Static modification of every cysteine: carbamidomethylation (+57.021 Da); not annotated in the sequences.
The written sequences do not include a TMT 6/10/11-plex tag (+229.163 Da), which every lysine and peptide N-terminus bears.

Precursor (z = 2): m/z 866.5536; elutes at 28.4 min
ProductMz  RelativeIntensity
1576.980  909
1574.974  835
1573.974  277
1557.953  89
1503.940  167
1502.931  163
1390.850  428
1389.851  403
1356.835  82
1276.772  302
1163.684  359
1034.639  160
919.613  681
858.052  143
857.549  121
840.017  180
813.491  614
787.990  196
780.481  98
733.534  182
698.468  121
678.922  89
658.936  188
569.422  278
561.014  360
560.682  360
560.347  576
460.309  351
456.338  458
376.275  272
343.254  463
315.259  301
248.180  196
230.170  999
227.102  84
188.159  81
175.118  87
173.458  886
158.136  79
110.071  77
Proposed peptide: ILIEDWKK - secure
Mods: only the fixed ones | Elemental formula: C74[13C]12H141N14[15N]3O19 | Error: +1.3 ppm | Cleavages seen: 7 of 7 | Neutral mass: 1731.093 Da | Residues the ladder does not order: none
Annotation:
  230.17 whole tag
  315.26 a(1)
  343.25 b(1)
  376.28 y(1)
  456.34 b(2)
  569.42 b(3)
  678.92 b(7)^2
  698.47 b(4)
  733.53 y(2)
  813.49 b(5)
  857.55 parent-H2O^2
  858.05 parent-H2O^2 13C
  919.61 y(3)
  1034.64 y(4)
  1163.68 y(5)
  1276.77 y(6)
  1356.84 b(7)
  1389.85 y(7)
  1390.85 y(7) 13C

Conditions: Organism of origin: Homo sapiens. Recorded for this sample: material: sperm from semen; clinical group: normal. The sample was digested using trypsin. The measurements used Orbitrap Fusion as the mass spectrometer and HCD for fragmentation.